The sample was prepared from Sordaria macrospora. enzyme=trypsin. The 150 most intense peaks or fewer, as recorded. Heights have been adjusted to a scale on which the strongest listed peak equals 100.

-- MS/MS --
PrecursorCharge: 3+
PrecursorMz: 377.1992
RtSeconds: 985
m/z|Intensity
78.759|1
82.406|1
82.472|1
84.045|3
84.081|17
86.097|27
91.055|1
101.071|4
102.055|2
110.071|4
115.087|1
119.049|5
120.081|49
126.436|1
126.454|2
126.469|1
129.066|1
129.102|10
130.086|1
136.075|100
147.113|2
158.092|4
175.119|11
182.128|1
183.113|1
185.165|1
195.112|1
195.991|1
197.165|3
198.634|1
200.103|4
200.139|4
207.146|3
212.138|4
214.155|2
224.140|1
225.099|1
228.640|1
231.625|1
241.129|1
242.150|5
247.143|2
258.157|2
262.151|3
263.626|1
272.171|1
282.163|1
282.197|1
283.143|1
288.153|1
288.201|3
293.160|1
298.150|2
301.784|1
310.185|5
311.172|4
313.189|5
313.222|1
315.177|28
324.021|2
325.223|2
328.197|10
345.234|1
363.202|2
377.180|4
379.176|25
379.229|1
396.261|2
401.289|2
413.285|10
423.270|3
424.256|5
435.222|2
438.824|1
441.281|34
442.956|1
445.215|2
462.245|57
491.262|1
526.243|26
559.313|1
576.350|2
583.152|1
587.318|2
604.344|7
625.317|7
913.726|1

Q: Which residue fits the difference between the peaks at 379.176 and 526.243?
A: Spacing 147.067 -> phenylalanine (F), residue mass 147.068.

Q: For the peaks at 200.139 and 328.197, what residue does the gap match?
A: Between the peaks lies a gap of 128.058, matching glutamine (Q), for which the residue mass is 128.059.

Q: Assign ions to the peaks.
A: 175.119 (y1), 379.176 (y3), 526.243 (y4), 263.626 (y4++), 200.139 (b2), 328.197 (b3), 441.281 (b4), 604.344 (b5), 158.092 (y1-NH3), 258.157 (y2-CH4SO), 315.177 (y3-CH4SO), 462.245 (y4-CH4SO), 231.625 (y4-CH4SO++), 182.128 (b2-H2O), 183.113 (b2-NH3), 310.185 (b3-H2O), 311.172 (b3-NH3), 423.270 (b4-H2O), 424.256 (b4-NH3), 212.138 (b4-H2O++), 587.318 (b5-NH3), 413.285 (a4), 576.350 (a5), 200.103 (internal AQ), 214.155 (internal QI-CO), 242.150 (internal QI), 313.189 (internal AQI), 84.045 (imm. Q-NH3), 84.081 (imm. K-NH3), 86.097 (imm. L/I), 101.071 (imm. Q), 120.081 (imm. F), 136.075 (imm. Y)

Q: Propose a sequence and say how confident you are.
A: {"KAQIYFGM[Oxidation]R": "firm, 99%"}

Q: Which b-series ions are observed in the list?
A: b2, b3, b4 and b5.

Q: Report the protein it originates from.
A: STI1 domain-containing protein (SMACR_01394, A0A8S8ZUE7), residues 458 to 466.

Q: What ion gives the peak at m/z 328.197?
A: m/z 328.197 is due to b3, that is, the first 3 residues (KAQ), charge 1+.

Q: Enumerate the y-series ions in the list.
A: y1, y3 and y4.